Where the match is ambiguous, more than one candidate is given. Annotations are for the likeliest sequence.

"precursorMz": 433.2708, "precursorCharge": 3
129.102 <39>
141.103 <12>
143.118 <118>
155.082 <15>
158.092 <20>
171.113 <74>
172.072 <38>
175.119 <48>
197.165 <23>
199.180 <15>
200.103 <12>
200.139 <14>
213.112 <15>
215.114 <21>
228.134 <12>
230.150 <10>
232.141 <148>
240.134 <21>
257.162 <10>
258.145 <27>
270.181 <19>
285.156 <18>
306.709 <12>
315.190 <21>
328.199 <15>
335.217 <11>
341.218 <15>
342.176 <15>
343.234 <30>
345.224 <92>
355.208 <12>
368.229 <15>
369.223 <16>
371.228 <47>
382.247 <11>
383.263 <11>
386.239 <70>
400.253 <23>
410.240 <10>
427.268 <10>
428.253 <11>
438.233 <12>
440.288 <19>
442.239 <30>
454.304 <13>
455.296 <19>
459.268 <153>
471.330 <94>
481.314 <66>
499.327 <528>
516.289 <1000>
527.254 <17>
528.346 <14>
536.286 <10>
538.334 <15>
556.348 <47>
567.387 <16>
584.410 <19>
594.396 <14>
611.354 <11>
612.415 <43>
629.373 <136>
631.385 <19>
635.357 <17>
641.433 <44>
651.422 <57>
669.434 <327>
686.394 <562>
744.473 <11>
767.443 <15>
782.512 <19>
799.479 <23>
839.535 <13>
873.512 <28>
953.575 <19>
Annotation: 143.118 int GI-28, 158.092 y1-17, 171.113 int GI, 172.072 int GN, 175.119 y1, 200.139 int NI-28, 215.114 y2-17, 228.134 int NI, 230.150 b2, 232.141 y2, 240.134 int TVG-18, 258.145 int TVG, 270.181 int VGI, 285.156 int LGN, 306.709 b6^2, 315.190 y6^2, 328.199 y3-17, 335.217 b7^2, 341.218 int GIIG, 342.176 int GLGN, 345.224 y3, 368.229 b4-18, 371.228 int TVGI, 383.263 int VGII, 386.239 b4, 427.268 precursor-18^3, 442.239 y4-17, 459.268 y4, 471.330 a5, 481.314 b5-18, 499.327 b5, 516.289 y5, 594.396 b6-18, 629.373 y6, 641.433 a7, 651.422 b7-18, 669.434 b7, 686.394 y7, 782.512 b8, 799.479 y8, 839.535 b9, 953.575 b10
Proposed peptides:
* KTVGIIGLGNIGR (confidence 99%)
Formula: C57H104N18O16; Monoisotopic mass: 1296.7878 Da; Precursor error: +2.2 ppm; Explained intensity: 87%; Backbone bonds with an ion: 10 of 12; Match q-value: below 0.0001; From protein: D-3-phosphoglycerate dehydrogenase (Amuc_0705, B2UQ07); Location: 140-152

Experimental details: The sample analysed here came from Akkermansia muciniphila ATCC BAA-835. Sample conditions: strain: MucT (ATCC BAA-835); material: cells; medium: basal medium; treatment: vehicle control; time: 21 h. Proteolysis was carried out with trypsin. The instrument in this experiment was Orbitrap Exploris 480; ions were fragmented by HCD.